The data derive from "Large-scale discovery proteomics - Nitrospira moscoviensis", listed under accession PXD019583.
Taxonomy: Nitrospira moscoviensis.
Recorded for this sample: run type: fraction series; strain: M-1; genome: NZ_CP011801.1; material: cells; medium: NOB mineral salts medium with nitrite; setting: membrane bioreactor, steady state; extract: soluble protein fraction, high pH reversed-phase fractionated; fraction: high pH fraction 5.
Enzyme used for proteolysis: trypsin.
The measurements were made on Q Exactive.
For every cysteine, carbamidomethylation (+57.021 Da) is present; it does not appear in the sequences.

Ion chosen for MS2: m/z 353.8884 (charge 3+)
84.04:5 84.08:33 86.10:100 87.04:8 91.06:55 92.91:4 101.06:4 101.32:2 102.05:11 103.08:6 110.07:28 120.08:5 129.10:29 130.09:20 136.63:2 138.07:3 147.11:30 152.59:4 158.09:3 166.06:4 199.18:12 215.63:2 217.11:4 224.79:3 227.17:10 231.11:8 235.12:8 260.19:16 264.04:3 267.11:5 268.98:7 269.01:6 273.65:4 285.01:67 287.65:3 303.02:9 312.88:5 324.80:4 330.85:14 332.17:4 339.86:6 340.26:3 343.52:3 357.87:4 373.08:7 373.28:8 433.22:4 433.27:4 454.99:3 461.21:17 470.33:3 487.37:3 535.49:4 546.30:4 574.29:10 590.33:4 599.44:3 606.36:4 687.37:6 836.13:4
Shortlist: {"PPHELILLK": "confident"}
PTMs: none | Molecular formula: C51H86N12O12 | Mass error: -5.1 ppm | Matched intensity: 54% | Bonds covered: 7 of 8 | Organism: Nitrospira moscoviensis | Measured neutral mass: 1058.643 Da
Ions assigned:
147.11 → y1
260.19 → y2
373.28 → y3
599.44 → y5
433.27 → y7++
332.17 → b3
461.21 → b4
231.11 → b4++
574.29 → b5
287.65 → b5++
687.37 → b6
129.10 → y1-H2O
130.09 → y1-NH3
433.22 → a4
546.30 → a5
340.26 → int LIL
590.33 → int PHELI
84.04 → immonium E-H2O
84.08 → immonium K-NH3
86.10 → immonium L/I
102.05 → immonium E
110.07 → immonium H